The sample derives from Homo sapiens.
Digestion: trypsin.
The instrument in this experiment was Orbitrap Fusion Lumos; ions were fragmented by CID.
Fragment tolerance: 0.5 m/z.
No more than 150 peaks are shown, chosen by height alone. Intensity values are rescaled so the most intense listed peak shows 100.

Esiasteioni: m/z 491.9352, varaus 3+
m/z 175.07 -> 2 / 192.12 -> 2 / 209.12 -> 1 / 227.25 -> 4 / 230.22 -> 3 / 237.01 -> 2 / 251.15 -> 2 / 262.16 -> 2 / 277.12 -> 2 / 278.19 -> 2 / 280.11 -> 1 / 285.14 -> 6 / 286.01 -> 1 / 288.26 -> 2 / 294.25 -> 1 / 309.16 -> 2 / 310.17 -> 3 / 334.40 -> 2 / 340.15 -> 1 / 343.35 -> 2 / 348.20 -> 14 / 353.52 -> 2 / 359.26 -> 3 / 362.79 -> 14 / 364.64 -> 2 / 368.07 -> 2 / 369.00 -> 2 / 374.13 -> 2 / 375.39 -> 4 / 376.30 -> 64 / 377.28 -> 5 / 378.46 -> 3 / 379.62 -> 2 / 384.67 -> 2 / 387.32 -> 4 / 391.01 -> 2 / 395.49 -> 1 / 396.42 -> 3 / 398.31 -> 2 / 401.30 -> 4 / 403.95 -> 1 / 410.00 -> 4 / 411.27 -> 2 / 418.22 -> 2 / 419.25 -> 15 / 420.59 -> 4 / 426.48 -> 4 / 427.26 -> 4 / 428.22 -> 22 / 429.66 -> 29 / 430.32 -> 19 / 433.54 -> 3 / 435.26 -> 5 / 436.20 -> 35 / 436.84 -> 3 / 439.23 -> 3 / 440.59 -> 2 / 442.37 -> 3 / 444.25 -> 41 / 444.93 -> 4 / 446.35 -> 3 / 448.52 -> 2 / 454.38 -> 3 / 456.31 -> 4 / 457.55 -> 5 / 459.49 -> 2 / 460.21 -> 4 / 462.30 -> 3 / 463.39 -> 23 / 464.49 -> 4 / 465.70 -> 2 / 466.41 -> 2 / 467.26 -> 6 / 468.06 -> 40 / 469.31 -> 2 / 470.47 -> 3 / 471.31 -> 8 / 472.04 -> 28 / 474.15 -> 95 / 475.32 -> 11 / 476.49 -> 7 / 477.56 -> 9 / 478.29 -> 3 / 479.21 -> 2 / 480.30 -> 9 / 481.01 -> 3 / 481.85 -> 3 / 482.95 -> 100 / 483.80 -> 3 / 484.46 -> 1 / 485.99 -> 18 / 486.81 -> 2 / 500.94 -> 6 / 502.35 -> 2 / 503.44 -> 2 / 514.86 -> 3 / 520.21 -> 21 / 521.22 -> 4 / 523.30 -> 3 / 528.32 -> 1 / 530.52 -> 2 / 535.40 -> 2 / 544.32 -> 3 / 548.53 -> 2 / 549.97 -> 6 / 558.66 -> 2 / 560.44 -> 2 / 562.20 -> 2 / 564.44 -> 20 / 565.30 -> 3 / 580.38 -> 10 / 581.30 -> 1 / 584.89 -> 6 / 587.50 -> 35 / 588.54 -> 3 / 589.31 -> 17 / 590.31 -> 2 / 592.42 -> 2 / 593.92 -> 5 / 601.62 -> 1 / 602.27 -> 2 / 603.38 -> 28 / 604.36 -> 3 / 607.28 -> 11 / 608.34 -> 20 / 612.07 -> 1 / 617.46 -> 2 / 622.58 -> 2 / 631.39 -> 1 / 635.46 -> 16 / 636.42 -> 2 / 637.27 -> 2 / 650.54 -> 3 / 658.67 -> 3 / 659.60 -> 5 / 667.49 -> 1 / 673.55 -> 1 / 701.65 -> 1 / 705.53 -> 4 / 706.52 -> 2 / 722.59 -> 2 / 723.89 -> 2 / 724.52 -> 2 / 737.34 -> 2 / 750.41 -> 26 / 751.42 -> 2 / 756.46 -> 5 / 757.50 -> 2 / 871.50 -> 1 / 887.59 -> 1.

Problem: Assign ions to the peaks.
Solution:
- 175.07: y1
- 387.32: y3
- 587.50: y5
- 724.52: y6
- 362.79: y6++
- 436.20: y7++
- 359.26: b1
- 603.38: b3
- 750.41: b4
- 444.25: b5++
- 474.15: b2 or y4
- 485.99: parent-H2O+++
- 588.54: y5 isotope
- 604.36: b3 isotope
- 751.42: b4 isotope

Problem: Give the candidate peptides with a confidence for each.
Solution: [TMT6plex]-EDEFHISVIR (0.99)

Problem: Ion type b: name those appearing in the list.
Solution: b1, b3, b4 and b5.

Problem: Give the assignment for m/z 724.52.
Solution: m/z: 724.52 | Ion: y6 | Description: the last 6 residues (HISVIR), charge 1+

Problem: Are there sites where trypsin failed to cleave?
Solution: No, none.